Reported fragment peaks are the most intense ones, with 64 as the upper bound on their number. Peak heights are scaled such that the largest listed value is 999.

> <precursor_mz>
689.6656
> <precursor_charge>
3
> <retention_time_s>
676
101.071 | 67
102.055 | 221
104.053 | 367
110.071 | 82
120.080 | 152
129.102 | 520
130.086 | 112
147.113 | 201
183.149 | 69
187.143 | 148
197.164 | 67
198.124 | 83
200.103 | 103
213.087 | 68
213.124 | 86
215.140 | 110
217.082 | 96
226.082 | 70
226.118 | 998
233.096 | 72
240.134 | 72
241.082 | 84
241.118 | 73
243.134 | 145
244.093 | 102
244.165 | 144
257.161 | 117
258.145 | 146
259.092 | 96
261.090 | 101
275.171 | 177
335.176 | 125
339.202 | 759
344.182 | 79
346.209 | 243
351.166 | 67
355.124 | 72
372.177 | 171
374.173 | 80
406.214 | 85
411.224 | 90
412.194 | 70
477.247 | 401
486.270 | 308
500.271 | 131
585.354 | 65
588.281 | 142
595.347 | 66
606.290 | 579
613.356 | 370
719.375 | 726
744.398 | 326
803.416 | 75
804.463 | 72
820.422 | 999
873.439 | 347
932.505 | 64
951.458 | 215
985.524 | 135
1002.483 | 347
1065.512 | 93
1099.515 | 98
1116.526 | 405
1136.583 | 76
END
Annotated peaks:
y1: 147.113
y2: 275.171
y3: 346.209
y4: 477.247
y5: 606.290
y6: 719.375
y7: 820.422
y8: 951.458
y9: 1065.512
b4: 500.271
b5: 613.356
b6: 744.398
b7: 873.439
b8: 1002.483
b9: 1116.526
y1-18: 129.102
y1-17: 130.086
y2-18: 257.161
y2-17: 258.145
y5-18: 588.281
b5-18: 595.347
internal TL-28: 187.143
internal AQ: 200.103
internal TL: 215.140
internal EN-18: 226.082
internal MT: 233.096
internal EE-18: 241.082
internal IE: 243.134
internal EN: 244.093
internal EE: 259.092
internal ME: 261.090
internal TLE: 344.182
internal IEE: 372.177
internal ELM: 374.173
Q immonium: 101.071
E immonium: 102.055
M immonium: 104.053
Proposed peptide: KIEELMEENMTLEMAQK (high, 99%)
Monoisotopic mass: 2065.9734 Da
Explained intensity: 68%
Bonds covered: 13 of 16
Measured neutral mass: 2065.975 Da
Residues whose order the peaks leave open: K1-E4

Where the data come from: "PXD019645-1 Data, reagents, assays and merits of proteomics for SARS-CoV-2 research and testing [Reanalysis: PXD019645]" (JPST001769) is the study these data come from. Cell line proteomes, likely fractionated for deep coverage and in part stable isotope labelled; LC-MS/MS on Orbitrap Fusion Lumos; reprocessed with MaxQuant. Peptides were produced with trypsin as the protease. Tandem mass spectra were obtained on Orbitrap Fusion Lumos.